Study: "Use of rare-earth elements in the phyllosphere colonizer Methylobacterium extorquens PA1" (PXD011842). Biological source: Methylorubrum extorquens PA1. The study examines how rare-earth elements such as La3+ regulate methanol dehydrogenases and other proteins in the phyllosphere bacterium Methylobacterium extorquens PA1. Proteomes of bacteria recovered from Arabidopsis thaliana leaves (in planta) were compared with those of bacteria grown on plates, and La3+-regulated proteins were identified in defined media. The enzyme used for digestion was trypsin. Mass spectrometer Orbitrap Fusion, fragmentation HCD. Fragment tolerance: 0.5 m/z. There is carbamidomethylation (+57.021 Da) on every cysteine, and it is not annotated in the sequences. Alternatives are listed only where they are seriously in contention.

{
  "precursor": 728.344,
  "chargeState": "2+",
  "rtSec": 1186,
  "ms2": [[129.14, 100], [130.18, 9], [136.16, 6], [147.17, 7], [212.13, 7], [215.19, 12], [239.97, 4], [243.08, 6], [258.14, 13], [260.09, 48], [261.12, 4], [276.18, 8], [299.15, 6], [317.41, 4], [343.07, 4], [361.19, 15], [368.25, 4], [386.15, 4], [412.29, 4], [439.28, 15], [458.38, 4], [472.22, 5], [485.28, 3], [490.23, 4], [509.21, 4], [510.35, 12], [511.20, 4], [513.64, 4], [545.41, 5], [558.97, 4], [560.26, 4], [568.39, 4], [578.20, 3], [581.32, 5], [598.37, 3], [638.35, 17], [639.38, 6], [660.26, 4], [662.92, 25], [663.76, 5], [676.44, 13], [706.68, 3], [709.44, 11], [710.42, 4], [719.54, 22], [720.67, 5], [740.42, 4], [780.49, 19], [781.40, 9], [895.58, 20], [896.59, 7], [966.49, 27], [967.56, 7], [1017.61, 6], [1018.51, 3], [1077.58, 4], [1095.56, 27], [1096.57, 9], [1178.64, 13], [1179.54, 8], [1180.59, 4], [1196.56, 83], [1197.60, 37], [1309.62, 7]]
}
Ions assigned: 147.17 (y1+ +K), 276.18 (y2+ +E), 439.28 (y3+ +Y), 510.35 (y4+ +A), 581.32 (y5+ +A), 638.35 (y6+ +G), 709.44 (y7+ +A), 780.49 (y8+ +A), 895.58 (y9+ +D), 966.49 (y10+ +A), 1095.56 (y11+ +E), 1196.56 (y12+ +T), 662.92 (y13++ +K), 260.09 (b2+ +MK), 361.19 (b3+ +T), 490.23 (b4+ +E), 676.44 (b6+ +AD), 1017.61 (b11+), 1180.59 (b12+ +Y), 1309.62 (b13+ +E), 129.14 (y1-H2O+), 258.14 (y2-H2O+), 1077.58 (y11-H2O+), 1178.64 (y12-H2O+), 243.08 (b2-NH3+), 472.22 (b4-H2O+), 719.54 (precursor-H2O++), 136.16 (imm(Y)), 511.20 (y4+ isotope), 639.38 (y6+ isotope), 710.42 (y7+ isotope), 781.40 (y8+ isotope), 896.59 (y9+ isotope), 967.56 (y10+ isotope), 1018.51 (b11+ isotope), 1096.57 (y11+ isotope), 1197.60 (y12+ isotope)
Rank 1: MKTEADAAGAAYEK
Match confidence: firm, 99%
Chemical formula: C61H98N16O23S
Matched intensity: 83%
Backbone bonds with an ion: 13 of 13
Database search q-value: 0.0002
From protein: ATP synthase subunit b 2 (atpF2, A9VYW8)
Residues: 95-108
Protein's organism: Methylorubrum extorquens
Order not fixed by the main ion series: none